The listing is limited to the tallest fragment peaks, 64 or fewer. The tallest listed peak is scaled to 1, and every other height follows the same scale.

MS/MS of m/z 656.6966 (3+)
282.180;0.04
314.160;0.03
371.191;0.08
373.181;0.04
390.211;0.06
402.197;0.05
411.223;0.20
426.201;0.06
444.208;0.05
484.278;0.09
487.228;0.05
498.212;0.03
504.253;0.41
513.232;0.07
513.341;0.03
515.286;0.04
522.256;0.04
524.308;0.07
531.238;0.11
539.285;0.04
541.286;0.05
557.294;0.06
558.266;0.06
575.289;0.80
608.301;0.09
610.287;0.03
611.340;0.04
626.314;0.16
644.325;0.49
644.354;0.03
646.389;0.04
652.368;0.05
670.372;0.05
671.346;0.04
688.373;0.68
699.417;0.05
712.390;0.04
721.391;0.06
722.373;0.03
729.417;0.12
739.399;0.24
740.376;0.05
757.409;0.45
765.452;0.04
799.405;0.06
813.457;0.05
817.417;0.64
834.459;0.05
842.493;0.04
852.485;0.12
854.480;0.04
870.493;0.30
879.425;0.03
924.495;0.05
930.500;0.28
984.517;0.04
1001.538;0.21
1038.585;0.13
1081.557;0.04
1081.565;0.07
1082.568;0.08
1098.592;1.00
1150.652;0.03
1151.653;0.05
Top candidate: LSSVQELIPALELANSQR
Estimated probability: 50%
Other contenders: ISSVQELIPALELANSQR, 50%
I/L variants: identical fragment masses.
Fragment matches, taking the likeliest candidate:
mz,ion
1098.59,y10
575.29,y5
688.37,y6
817.42,y7
644.33,b6
757.41,b7
504.25,y4
870.49,b8
930.50,y8
739.40,b7-18
1001.54,y9
411.22,internal PALE
626.31,b6-18
1038.59,b10
852.49,b8-18
729.42,a7
484.28,internal QELI
1082.57,y10-17 13C
371.19,internal QEL
1081.57,y10-17
524.31,internal PALEL
799.41,y7-18
390.21,y3
558.27,y5-17
402.20,internal SSVQ
487.23,y4-17
444.21,internal SVQE
740.38,b7-17
541.29,y10-17^2
671.35,y6-17
842.49,a8
984.52,y9-17
282.18,internal IPA
373.18,y3-17
515.29,b5

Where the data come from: Source species: Adineta vaga. Conditions of this sample: material: whole animal soluble protein extract. Protease for the digest: trypsin. Instrument for these spectra: timsTOF Pro.